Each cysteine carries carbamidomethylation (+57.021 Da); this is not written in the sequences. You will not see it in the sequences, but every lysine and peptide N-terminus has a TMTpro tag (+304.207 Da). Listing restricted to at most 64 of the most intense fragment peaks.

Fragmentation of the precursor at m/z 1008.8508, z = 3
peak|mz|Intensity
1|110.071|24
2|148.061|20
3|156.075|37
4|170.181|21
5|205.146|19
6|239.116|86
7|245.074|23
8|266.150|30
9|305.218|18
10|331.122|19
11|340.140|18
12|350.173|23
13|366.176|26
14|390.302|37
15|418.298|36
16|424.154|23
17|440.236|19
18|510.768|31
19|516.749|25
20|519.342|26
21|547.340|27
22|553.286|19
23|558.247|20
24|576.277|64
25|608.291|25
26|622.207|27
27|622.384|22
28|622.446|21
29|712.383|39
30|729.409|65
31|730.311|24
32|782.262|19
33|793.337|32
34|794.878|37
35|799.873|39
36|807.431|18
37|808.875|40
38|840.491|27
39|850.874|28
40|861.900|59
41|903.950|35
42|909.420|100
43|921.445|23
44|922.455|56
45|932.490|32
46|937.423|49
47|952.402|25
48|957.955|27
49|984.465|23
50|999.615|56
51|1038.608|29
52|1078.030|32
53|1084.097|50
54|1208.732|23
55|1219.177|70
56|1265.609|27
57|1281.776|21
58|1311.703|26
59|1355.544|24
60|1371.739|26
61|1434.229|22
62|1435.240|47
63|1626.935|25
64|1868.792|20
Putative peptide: IEMEDQTNDVHEAGIPVLDYK
Confidence: high, 99%
PTMs: only the fixed ones | Bonds covered: 10 of 20 | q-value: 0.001 | Protein: Plexin-B2 (PLXNB2, O15031) | Species: Homo sapiens | Precursor neutral mass: 3023.531 Da
Annotation: 110.071 imm. H | 331.122 int TND | 366.176 int VHE | 390.302 a1 | 418.298 b1 | 519.342 a2 | 547.340 b2 | 712.383 y3-NH3 | 729.409 y3 | 799.873 b11-H2O++ | 807.431 b4 | 808.875 b11++ | 922.455 b5 | 937.423 b14++ | 1038.608 y6 | 1208.732 y8 | 1265.609 b8 | 1626.935 y12-H2O

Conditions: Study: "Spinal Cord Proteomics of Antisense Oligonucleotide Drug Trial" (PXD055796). Sample organism: Homo sapiens. Sample details: run type: fraction series; material: spinal cord tissue; extract: high-pH reversed-phase peptide fraction; fraction: 60. Digestion enzyme: trypsin. The fragmentation method was HCD, and the measurements were made on Orbitrap Astral.